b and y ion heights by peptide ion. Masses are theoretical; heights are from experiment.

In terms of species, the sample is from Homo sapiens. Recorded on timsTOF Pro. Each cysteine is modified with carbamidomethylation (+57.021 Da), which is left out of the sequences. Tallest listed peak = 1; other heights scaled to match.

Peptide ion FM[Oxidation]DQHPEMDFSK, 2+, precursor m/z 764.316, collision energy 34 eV
x=234.145 y=0.678 "y2"
x=381.213 y=0.813 "y3"
x=496.240 y=0.102 "y4"
x=538.197 y=0.483 "b4"
x=627.281 y=0.687 "y5"
x=675.255 y=0.796 "b5"
x=756.323 y=0.746 "y6"
x=772.308 y=0.491 "b6"
x=853.376 y=1.000 "y7"
x=990.435 y=0.771 "y8"
x=1147.418 y=0.822 "b9"
x=1233.521 y=0.313 "y10"

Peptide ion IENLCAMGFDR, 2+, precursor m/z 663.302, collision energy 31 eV
x=243.134 y=0.466 "b2"
x=357.177 y=0.298 "b3"
x=470.261 y=0.360 "b4"
x=494.236 y=0.590 "y4"
x=625.276 y=0.348 "y5"
x=696.313 y=1.000 "y6"
x=701.329 y=0.332 "b6"
x=856.344 y=0.281 "y7"
x=969.428 y=0.511 "y8"
x=1083.471 y=0.180 "y9"
x=1212.514 y=0.309 "y10"

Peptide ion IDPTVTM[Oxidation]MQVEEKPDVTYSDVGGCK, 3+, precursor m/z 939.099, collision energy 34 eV
x=229.118 y=0.734 "b2"
x=307.143 y=0.370 "y2"
x=364.165 y=0.578 "y3"
x=421.186 y=0.357 "y4"
x=427.219 y=0.565 "b4"
x=520.255 y=0.383 "y5"
x=526.287 y=1.000 "b5"
x=543.250 y=0.753 "y10++"
x=627.335 y=0.390 "b6"
x=649.290 y=0.805 "y12++"
x=713.338 y=0.292 "y13++"
x=777.859 y=0.630 "y14++"
x=842.380 y=0.669 "y15++"
x=865.902 y=0.669 "b15++"
x=885.377 y=0.403 "y8"
x=891.914 y=0.396 "y16++"
x=905.411 y=0.597 "b8"
x=955.944 y=0.591 "y17++"
x=965.960 y=0.117 "b17++"
x=986.425 y=0.318 "y9"
x=1021.464 y=0.435 "y18++"
x=1047.492 y=0.760 "b18++"
x=1094.982 y=0.630 "y19++"
x=1132.538 y=0.338 "b10"
x=1145.505 y=0.428 "y20++"
x=1195.040 y=0.552 "y21++"
x=1245.563 y=0.318 "y22++"
x=1294.090 y=0.409 "y23++"
x=1297.573 y=0.474 "y12"
x=1351.603 y=0.071 "y24++"
x=1390.623 y=0.318 "b12"
x=1518.718 y=0.266 "b13"

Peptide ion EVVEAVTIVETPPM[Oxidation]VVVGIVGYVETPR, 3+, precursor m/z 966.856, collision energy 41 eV
x=373.219 y=0.513 "y3"
x=502.262 y=0.419 "y4"
x=528.266 y=0.564 "b5"
x=601.330 y=1.000 "y5"
x=627.335 y=0.461 "b6"
x=728.383 y=0.735 "b7"
x=764.394 y=0.589 "y6"
x=821.415 y=0.718 "y7"
x=841.467 y=0.589 "b8"
x=864.971 y=0.769 "y16++"
x=915.495 y=0.863 "y17++"
x=920.484 y=0.453 "y8"
x=940.535 y=0.419 "b9"
x=1029.551 y=0.923 "y19++"
x=1033.568 y=0.547 "y9"
x=1069.578 y=0.436 "b10"
x=1086.093 y=0.197 "y20++"
x=1090.589 y=0.539 "y10"
x=1189.658 y=0.188 "y11"
x=1288.726 y=0.419 "y12"

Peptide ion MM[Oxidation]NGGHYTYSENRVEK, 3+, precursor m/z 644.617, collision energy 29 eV
x=322.618 y=0.986 "b6++"
x=512.757 y=0.810 "y8++"
x=645.368 y=0.416 "y5"
x=713.341 y=0.824 "y11++"
x=827.384 y=1.000 "y14++"
x=861.442 y=0.063 "y7"
x=893.370 y=0.444 "b15++"
x=900.902 y=0.394 "y15++"
x=908.339 y=0.458 "b8"
x=1024.506 y=0.753 "y8"
x=1071.402 y=0.683 "b9"
x=1125.553 y=0.430 "y9"

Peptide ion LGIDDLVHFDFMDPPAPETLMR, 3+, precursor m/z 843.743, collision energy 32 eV
x=284.197 y=0.370 "b3"
x=457.742 y=0.774 "y8++"
x=506.268 y=0.986 "y9++"
x=514.251 y=0.904 "b5"
x=563.282 y=0.699 "b10++"
x=563.782 y=0.740 "y10++"
x=627.335 y=0.226 "b6"
x=636.817 y=0.932 "b11++"
x=702.337 y=0.671 "b12++"
x=702.836 y=0.760 "y12++"
x=726.403 y=0.377 "b7"
x=746.387 y=0.322 "y6"
x=759.850 y=0.678 "b13++"
x=760.350 y=1.000 "y13++"
x=808.377 y=0.068 "b14++"
x=817.424 y=0.548 "y7"
x=856.903 y=0.665 "b15++"
x=863.462 y=0.486 "b8"
x=914.476 y=0.589 "y8"
x=951.948 y=0.466 "y16++"
x=1008.490 y=0.452 "y17++"
x=1010.531 y=0.609 "b9"
x=1011.529 y=0.377 "y9"
x=1123.516 y=0.589 "y19++"
x=1125.557 y=0.062 "b10"
x=1126.556 y=0.363 "y10"
x=1272.626 y=0.185 "b11"
x=1403.666 y=0.267 "b12"
x=1404.665 y=0.322 "y12"
x=1519.692 y=0.397 "y13"